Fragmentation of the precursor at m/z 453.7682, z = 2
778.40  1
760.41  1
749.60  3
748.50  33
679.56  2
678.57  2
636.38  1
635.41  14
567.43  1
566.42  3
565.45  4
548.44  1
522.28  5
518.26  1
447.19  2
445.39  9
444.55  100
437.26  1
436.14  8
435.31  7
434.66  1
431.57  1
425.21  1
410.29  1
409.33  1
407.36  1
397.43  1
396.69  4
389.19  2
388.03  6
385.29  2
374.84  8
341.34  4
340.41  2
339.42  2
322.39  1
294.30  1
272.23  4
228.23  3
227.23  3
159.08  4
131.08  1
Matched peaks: 522.28 (y4), 635.41 (y5 +L), 748.50 (y6 +L), 374.84 (y6^2), 159.08 (b2 +SA), 272.23 (b3 +L), 444.55 (parent-18^2), 636.38 (y5 iso1), 749.60 (y6 iso1)
Suggested sequence: SALLDIFK
Estimated confidence: 99%
Formula: C43H71N9O12
Theoretical neutral mass: 905.5222 Da
Share of listed intensity explained: 68%
Backbone bonds with an ion: 3 of 7

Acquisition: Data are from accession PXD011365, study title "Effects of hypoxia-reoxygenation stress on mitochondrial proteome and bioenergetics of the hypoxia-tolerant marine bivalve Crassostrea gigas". The sample is from Magallana gigas. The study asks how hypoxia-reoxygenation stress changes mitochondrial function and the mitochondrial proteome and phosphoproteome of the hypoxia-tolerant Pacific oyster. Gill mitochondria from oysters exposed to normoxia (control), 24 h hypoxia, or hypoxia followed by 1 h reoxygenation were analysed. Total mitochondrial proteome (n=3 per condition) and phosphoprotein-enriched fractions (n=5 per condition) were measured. The digesting enzyme was trypsin. Fragment masses are of low resolution, good to about 0.5 m/z.